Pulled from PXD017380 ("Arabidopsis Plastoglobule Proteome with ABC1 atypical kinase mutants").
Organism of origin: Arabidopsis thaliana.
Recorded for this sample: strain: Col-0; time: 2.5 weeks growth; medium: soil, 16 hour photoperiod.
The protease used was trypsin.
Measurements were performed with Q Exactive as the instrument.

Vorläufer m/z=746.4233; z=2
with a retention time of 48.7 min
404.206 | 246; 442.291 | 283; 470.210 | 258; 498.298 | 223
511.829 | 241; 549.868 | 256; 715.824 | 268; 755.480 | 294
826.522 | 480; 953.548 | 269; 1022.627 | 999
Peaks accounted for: y7 (755.480) | y8 (826.522) | y10 (1022.627) | y10(2+) (511.829) | b4 (470.210)
Sequence: [Gln->pyro-Glu]-QMINPVASILGIPR
Estimated confidence: 60%
Alternative assignments: none of these - 40%
Measured neutral mass: 1490.832 Da